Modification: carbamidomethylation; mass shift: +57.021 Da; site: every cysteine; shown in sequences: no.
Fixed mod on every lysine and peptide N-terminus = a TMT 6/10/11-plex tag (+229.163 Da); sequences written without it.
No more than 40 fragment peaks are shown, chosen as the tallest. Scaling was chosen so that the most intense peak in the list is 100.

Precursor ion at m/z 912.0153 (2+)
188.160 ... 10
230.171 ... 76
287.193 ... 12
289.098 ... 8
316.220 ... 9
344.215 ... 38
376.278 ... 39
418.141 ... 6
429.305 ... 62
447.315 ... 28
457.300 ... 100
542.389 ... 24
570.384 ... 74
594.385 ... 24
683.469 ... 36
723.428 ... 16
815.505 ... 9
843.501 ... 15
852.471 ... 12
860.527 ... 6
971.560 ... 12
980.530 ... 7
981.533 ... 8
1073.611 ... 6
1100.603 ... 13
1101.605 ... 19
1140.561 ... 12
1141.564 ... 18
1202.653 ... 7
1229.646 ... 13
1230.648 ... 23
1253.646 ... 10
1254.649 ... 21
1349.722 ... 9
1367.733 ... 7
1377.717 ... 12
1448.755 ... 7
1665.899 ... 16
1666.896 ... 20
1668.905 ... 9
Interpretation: GGLILCQEEFAK, 99%
Mods: only the fixed ones
Monoisotopic mass: 1822.0065 Da
Matched intensity: 78%
Backbone bonds with an ion: 11 of 11
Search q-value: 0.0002
Protein: Serine hydroxymethyltransferase (glyA, B8FZ69)
Taxon: Desulfitobacterium hafniense
Observed mass: 1822.016 Da
Order not fixed by the main ion series: none
Assigned peaks: y1 (376.278); y2 (447.315); y3 (594.385); y4 (723.428); y5 (852.471); y6 (980.530); y7 (1140.561); y8 (1253.646); b1 (287.193); b2 (344.215); b3 (457.300); b4 (570.384); b5 (683.469); b6 (843.501); b7 (971.560); b8 (1100.603); b9 (1229.646); a2 (316.220); a3 (429.305); a4 (542.389); a6 (815.505); internal CQ (289.098); internal CQE (418.141); whole tag (230.171); y6 isotope (981.533)

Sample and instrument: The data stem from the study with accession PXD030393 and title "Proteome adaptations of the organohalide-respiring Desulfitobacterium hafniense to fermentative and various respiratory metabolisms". Biological source: Desulfitobacterium hafniense DCB-2. Sample conditions: strain: DCB-2; material: cells; extract: OFF-Gel peptide fraction; fraction: 02. Protein cleavage by trypsin. Instrument: Orbitrap Fusion Lumos, HCD.